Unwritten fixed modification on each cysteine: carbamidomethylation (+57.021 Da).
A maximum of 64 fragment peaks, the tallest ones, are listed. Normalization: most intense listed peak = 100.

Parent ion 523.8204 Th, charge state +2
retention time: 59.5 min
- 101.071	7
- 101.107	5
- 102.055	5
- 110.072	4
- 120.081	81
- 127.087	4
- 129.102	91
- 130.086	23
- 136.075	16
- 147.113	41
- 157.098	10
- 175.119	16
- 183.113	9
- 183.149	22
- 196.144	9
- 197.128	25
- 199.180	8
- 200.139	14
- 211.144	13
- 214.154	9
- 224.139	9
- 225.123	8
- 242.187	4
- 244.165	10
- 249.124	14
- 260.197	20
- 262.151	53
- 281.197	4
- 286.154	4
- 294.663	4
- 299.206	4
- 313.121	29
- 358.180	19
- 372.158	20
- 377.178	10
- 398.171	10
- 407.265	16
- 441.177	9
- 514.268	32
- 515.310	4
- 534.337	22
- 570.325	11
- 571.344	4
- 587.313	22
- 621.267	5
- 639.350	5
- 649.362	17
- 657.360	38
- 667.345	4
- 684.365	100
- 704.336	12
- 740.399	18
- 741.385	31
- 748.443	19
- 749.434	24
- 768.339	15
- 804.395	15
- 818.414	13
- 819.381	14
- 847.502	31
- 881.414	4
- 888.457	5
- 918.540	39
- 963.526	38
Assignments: 101.107 a1, 120.081 immonium F, 175.119 y1, 183.113 b2-NH3, 200.139 b2, 281.197 b3-H2O, 299.206 b3, 515.310 prec-NH3^2+, 534.337 y4, 649.362 y5, 748.443 y6, 847.502 y7, 918.540 y8
Proposed peptide: KAVVDFVLR
P(correct): 0.99
Mods: none | Bond coverage: 6 of 8 | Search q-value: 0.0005 | Protein: Dynein axonemal heavy chain 7 (Dhc36C, A0A6H2EJG3) | Observed mass: 1045.626 Da

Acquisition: Sample origin: Drosophila melanogaster. The sample: strain: w1118; material: sperm from seminal vesicles; time: 7 days old; medium: cornmeal medium. Proteins were cut into peptides with trypsin. The spectra were recorded on Q Exactive.